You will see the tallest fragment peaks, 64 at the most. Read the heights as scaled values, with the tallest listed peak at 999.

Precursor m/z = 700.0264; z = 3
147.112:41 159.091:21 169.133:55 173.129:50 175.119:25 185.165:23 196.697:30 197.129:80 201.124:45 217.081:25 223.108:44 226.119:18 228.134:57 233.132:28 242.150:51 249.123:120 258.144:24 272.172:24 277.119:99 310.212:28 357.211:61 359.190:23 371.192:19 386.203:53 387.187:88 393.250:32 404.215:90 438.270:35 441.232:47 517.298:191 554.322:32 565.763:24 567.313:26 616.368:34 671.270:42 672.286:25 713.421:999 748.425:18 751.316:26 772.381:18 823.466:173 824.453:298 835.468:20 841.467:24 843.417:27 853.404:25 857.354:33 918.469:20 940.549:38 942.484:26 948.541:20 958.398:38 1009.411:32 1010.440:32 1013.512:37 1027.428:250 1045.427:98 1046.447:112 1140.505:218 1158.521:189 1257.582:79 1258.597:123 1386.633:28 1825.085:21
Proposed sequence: FEEGAHWTSIVQPVIQEK (0.99)
PTMs: none; Precursor error: +2.0 ppm; Share of listed intensity explained: 80%; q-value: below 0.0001; Source protein: Ubiquitin carboxyl-terminal hydrolase (SMACR_03503, A0A8S8ZLP3)
Peak assignments: [(147.112, "y1"), (159.091, "immonium W"), (169.133, "internal-PV-CO"), (173.129, "internal-SI-CO"), (197.129, "internal-PV"), (201.124, "internal-SI"), (226.119, "internal-QP"), (228.134, "internal-VQ"), (242.150, "internal-IQ"), (249.123, "a2"), (258.144, "y2-H2O"), (277.119, "b2"), (310.212, "internal-PVI"), (357.211, "y6 2+"), (371.192, "internal-IQE"), (386.203, "y3-H2O"), (387.187, "y3-NH3"), (404.215, "y3"), (438.270, "internal-IVQP"), (517.298, "y4"), (567.313, "internal-PVIQE"), (616.368, "y5"), (671.270, "b6"), (713.421, "y6"), (823.466, "y7-H2O"), (824.453, "y7-NH3"), (841.467, "y7"), (857.354, "b7"), (940.549, "y8"), (958.398, "b8"), (1027.428, "b9-H2O"), (1045.427, "b9"), (1140.505, "b10-H2O"), (1158.521, "b10"), (1257.582, "b11")]

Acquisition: Sample source (organism): Sordaria macrospora. Sample details: strain: R19027 (wild type); genotype: wild type; genome: PRJNA391581; material: mycelium; time: 7 days; medium: BMM liquid medium; method: trypsin digestion, pH 8. Protease: trypsin.